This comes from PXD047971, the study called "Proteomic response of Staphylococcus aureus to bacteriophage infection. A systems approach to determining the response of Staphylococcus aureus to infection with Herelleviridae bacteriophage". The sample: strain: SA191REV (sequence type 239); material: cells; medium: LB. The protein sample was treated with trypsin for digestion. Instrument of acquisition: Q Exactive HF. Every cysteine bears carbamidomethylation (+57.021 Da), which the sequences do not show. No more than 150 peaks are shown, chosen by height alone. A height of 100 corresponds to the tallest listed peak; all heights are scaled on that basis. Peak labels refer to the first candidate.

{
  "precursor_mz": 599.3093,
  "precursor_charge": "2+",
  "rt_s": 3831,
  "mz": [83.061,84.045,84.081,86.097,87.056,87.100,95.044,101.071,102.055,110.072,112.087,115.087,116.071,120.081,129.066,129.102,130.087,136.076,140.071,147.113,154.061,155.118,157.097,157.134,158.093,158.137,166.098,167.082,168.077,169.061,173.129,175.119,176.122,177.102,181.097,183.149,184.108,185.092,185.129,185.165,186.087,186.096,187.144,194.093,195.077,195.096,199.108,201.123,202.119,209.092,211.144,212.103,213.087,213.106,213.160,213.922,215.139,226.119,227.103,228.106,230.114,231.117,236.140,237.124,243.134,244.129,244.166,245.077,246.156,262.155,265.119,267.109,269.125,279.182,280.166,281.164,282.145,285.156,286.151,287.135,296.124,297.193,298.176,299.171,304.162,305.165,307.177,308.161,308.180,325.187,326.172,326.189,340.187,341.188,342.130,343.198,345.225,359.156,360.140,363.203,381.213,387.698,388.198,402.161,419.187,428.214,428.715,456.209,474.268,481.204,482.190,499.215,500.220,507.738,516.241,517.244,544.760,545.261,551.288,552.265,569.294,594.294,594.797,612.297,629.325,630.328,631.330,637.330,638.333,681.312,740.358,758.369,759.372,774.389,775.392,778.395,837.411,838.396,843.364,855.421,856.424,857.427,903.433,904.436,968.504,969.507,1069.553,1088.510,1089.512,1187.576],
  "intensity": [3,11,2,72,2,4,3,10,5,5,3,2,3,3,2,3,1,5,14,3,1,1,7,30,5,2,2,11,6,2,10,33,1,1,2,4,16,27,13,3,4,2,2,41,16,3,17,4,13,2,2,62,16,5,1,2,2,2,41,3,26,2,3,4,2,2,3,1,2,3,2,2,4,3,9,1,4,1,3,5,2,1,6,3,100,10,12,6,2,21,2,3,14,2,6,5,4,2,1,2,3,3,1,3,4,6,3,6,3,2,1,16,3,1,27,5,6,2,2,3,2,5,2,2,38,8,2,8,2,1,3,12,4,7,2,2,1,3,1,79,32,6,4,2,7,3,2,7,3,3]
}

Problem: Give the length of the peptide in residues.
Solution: It contains 10 residues.

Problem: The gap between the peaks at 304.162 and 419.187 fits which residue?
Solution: A residue mass of 115.027, that of aspartate (D), matches the observed gap of 115.025.

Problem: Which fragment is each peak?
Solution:
175.119,y1
304.162,y2
419.187,y3
516.241,y4
629.325,y5
758.369,y6
855.421,y7
428.214,y7^2
968.504,y8
1069.553,y9
230.114,b2
343.198,b3
569.294,b5
158.093,y1-17
286.151,y2-18
287.135,y2-17
402.161,y3-17
499.215,y4-17
612.297,y5-17
740.358,y6-18
837.411,y7-18
838.396,y7-17
212.103,b2-18
213.087,b2-17
325.187,b3-18
326.172,b3-17
551.288,b5-18
552.265,b5-17
101.071,a1
202.119,a2
183.149,int. IP-28
187.144,int. TI-28
199.108,int. PE-28
209.092,int. PE-18
211.144,int. IP
215.139,int. TI
227.103,int. PE
243.134,int. EL
245.077,int. DE
340.187,int. IPE
342.130,int. PDE
681.312,int. PELPDE
84.045,immonium E-18
86.097,immonium L/I
102.055,immonium E
112.087,immonium R-17
87.100,immonium L/I 13C
176.122,y1 13C
213.106,b2-18 13C
228.106,int. PE 13C
231.117,b2 13C
305.165,y2 13C
326.189,b3-18 13C
341.188,int. IPE 13C
428.715,y7^2 13C
500.220,y4-17 13C
517.244,y4 13C
630.328,y5 13C
631.330,y5 13C2
759.372,y6 13C
856.424,y7 13C
857.427,y7 13C2
969.507,y8 13C

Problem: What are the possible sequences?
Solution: QTIPELPDER (prob. 0.99)
Likely interfering peptide: ALEPSIVGQEHYEVAR/3 at m/z 599.98, with b2 185.129, y2 246.156, y3 345.225, y4 474.268, y5 637.330, y6 774.389, y7 903.433, y9 1088.510, y10 1187.576